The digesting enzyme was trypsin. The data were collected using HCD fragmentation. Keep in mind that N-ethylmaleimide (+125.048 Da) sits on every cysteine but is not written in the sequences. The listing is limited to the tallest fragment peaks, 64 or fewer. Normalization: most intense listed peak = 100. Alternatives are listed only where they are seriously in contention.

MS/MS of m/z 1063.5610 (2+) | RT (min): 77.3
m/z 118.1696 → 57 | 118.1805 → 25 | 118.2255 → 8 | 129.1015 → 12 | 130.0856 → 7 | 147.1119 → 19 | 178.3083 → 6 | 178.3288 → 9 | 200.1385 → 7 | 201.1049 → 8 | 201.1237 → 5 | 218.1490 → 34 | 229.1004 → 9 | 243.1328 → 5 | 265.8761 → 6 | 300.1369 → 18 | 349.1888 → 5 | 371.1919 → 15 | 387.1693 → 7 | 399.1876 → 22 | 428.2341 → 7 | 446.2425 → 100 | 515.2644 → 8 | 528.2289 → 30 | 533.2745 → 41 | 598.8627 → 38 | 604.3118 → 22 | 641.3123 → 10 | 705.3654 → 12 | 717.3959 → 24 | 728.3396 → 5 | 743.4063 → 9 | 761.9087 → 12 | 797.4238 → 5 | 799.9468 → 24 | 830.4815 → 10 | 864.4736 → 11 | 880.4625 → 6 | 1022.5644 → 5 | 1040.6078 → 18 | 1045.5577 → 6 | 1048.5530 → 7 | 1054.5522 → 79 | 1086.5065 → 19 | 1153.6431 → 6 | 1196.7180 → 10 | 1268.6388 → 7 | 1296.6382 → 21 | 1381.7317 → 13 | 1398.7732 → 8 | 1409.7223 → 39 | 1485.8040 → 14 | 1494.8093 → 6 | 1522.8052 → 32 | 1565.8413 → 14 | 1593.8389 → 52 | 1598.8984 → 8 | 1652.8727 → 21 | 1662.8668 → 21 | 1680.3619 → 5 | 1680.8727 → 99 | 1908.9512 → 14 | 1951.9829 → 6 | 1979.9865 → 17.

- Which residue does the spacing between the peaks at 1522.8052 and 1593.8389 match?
  Observed difference: 71.0337. Matching residue: alanine (A). Residue mass: 71.0371.

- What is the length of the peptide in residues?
  Length: 20 residues.

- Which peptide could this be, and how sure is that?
  [Gln->pyro-Glu]-QSSLELSSDRPIILASPMAK
Reliability: 99%
Other contenders: none in contention

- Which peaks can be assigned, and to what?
  147.11	y1
218.15	y2
349.19	y3
446.24	y4
533.27	y5
604.31	y6
717.40	y7
830.48	y8
1040.61	y10
1196.72	y11
598.86	y11++
1398.77	y13
1485.80	y14
743.41	y14++
1598.90	y15
799.95	y15++
864.47	y16++
399.19	b4
528.23	b5
641.31	b6
728.34	b7
1086.51	b10
1296.64	b12
1409.72	b13
705.37	b13++
1522.81	b14
761.91	b14++
1593.84	b15
797.42	b15++
1680.87	b16
1908.95	b18
1979.99	b19
129.10	y1-H2O
130.09	y1-NH3
200.14	y2-H2O
201.12	y2-NH3
428.23	y4-H2O
515.26	y5-H2O
1381.73	y13-NH3
1662.87	b16-H2O
880.46	b17-H2O++
371.19	a4
1268.64	a12
1494.81	a14
1565.84	a15
1652.87	a16
1054.55	prec-H2O++
201.10	int(PM-CO)
229.10	int(PM)
243.13	int(LE)
300.14	int(PMA)
387.17	int(ASPM)